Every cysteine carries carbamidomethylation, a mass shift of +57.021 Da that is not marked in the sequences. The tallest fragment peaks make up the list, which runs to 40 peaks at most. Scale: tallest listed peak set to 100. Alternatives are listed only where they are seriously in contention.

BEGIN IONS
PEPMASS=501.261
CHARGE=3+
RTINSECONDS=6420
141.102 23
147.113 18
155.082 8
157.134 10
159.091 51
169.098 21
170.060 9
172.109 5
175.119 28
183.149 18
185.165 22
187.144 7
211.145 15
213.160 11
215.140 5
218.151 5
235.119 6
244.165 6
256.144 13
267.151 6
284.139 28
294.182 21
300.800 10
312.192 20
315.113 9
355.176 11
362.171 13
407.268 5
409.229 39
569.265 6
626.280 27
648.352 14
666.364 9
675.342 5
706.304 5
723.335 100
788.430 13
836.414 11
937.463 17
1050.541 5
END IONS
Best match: APWPLTLPGCPHR, 0.99
Mods: only the fixed ones; Molecular formula: C69H104N20O16S; Calculated mass: 1500.7660 Da; Intensity explained: 81%; Bonds covered: 10 of 12; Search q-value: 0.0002; Species: Rattus norvegicus; Measured neutral mass: 1500.761 Da
Explained peaks: 141.102 [a2], 155.082 [internal-PG], 159.091 [imm(W)], 169.098 [b2], 175.119 [y1], 183.149 [internal-PL-CO], 187.144 [internal-LT-CO], 211.145 [internal-PL], 215.140 [internal-LT], 235.119 [internal-PH], 256.144 [internal-PW-CO], 284.139 [internal-PW], 294.182 [internal-PLT-H2O], 312.192 [internal-PLT], 315.113 [internal-PGC], 355.176 [b3], 362.171 [y6 2+], 409.229 [y3], 569.265 [y4], 626.280 [y5], 648.352 [b6-H2O], 666.364 [b6], 706.304 [y6-NH3], 723.335 [y6], 836.414 [y7], 937.463 [y8], 1050.541 [y9]

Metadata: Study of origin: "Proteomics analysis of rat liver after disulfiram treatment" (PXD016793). Species sampled: Rattus norvegicus. The sample: strain: Sprague-Dawley; material: liver; treatment: none (standard diet alone); dose: 0 mg/kg body weight; medium: standard diet; time: 12 weeks. Cleaved with trypsin. The peptide ions were fragmented by HCD; the mass spectrometer was Q Exactive.